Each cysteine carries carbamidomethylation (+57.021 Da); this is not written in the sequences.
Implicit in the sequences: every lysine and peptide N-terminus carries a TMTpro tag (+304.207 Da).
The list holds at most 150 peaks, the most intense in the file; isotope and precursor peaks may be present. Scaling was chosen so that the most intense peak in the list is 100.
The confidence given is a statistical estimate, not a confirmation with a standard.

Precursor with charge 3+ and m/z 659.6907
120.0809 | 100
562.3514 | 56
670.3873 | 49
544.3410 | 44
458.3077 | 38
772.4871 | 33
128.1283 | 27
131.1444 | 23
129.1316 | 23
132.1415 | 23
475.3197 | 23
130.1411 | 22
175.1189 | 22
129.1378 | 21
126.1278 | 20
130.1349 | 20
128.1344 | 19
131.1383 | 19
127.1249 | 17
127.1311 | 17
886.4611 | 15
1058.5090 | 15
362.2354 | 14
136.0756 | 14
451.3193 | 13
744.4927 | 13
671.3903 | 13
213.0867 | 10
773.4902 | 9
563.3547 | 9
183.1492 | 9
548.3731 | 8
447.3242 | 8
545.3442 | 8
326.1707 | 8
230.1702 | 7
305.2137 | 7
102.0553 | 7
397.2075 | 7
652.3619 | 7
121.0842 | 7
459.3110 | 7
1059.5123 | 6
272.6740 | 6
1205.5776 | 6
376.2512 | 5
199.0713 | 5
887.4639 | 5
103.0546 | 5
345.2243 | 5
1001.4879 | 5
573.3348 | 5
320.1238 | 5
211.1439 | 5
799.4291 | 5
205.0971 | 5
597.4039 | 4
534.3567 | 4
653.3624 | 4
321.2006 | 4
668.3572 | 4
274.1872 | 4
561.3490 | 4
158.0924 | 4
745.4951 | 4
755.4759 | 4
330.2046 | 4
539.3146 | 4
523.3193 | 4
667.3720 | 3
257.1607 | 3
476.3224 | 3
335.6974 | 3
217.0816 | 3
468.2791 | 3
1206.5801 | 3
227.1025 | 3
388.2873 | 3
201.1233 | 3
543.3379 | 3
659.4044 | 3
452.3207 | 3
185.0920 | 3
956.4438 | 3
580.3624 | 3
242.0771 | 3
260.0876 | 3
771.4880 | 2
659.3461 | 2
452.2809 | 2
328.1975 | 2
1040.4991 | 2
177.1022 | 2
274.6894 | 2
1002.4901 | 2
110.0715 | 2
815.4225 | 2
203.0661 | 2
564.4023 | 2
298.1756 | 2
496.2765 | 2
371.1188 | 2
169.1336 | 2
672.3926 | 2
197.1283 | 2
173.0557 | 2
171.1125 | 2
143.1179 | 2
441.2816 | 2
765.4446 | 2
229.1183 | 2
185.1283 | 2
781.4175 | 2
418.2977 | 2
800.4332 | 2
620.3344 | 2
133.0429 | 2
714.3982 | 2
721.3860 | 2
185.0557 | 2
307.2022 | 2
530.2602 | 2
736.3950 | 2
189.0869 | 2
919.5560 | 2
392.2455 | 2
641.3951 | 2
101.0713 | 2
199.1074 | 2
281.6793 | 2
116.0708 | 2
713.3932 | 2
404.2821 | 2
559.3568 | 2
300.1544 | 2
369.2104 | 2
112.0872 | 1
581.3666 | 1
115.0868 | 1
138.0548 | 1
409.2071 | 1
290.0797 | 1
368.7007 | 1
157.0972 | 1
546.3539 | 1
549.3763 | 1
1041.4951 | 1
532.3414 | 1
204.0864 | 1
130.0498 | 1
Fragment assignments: 175.12 = y1 +R | 274.19 = y2 +V | 345.22 = y3 +A | 458.31 = y4 +L | 573.33 = y5 +D | 670.39 = y6 +P | 335.70 = y6++ | 799.43 = y7 +E | 886.46 = y8 +S | 1001.49 = y9 +D | 1058.51 = y10 +G | 1205.58 = y11 +F | 362.24 = b1 +G | 475.32 = b2 +I | 562.35 = b3 +S | 772.49 = b5 +PL | 919.56 = b6 +F | 158.09 = y1-NH3 | 257.16 = y2-NH3 | 328.20 = y3-NH3 | 441.28 = y4-NH3 | 781.42 = y7-H2O | 1040.50 = y10-H2O | 544.34 = b3-H2O | 641.40 = b4-H2O | 447.32 = a2 | 534.36 = a3 | 744.49 = a5 | 143.12 = int. AV-CO | 157.10 = int. SP-CO | 171.11 = int. AV | 173.06 = int. GD | 177.10 = int. FG-CO | 183.15 = int. PL-CO | 185.06 = int. DS-H2O | 185.09 = int. SP | 185.13 = int. LA | 189.09 = int. SE-CO | 199.07 = int. SE-H2O | 199.11 = int. EP-CO | 201.12 = int. IS | 203.07 = int. DS | 205.10 = int. FG | 211.14 = int. PL | 213.09 = int. PD | 217.08 = int. SE | 227.10 = int. EP | 229.12 = int. DL | 242.08 = int. GDS-H2O | 260.09 = int. GDS | 298.18 = int. ISP | 300.15 = int. DLA | 320.12 = int. FGD | 326.17 = int. PDL | 397.21 = int. PDLA | 496.28 = int. PDLAV | 530.26 = int. PLFGD | 102.06 = immonium E | 112.09 = immonium R-NH3 | 120.08 = immonium F | 305.21 = cleaved tag | 126.13 = reporter ion | 127.12 = reporter ion | 127.13 = reporter ion | 128.13 = reporter ion | 128.13 = reporter ion | 129.13 = reporter ion | 129.14 = reporter ion | 130.13 = reporter ion | 130.14 = reporter ion | 131.14 = reporter ion | 131.14 = reporter ion | 132.14 = reporter ion | 121.08 = immonium F isotope | 459.31 = y4 isotope | 476.32 = b2 isotope | 545.34 = b3-H2O isotope | 563.35 = b3 isotope | 671.39 = y6 isotope | 672.39 = y6 2nd isotope | 745.50 = a5 isotope | 773.49 = b5 isotope | 800.43 = y7 isotope | 887.46 = y8 isotope | 1002.49 = y9 isotope | 1041.50 = y10-H2O isotope | 1059.51 = y10 isotope | 1206.58 = y11 isotope
Call: GISPLFGDSEPDLAVR, 99%
PTMs: only the fixed ones
Monoisotopic mass: 1976.0539 Da
Mass error: -1.9 ppm
Intensity explained: 83%
Bond coverage: 14 of 15
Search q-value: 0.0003
Precursor neutral mass: 1976.050 Da

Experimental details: Species sampled: Arabidopsis thaliana. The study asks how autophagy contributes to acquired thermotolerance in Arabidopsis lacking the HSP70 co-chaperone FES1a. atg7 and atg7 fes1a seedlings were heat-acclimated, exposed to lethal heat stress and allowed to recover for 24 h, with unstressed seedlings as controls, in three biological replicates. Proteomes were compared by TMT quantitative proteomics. The peptides result from digestion with trypsin. Acquisition details: instrument Q Exactive HF, fragmentation HCD.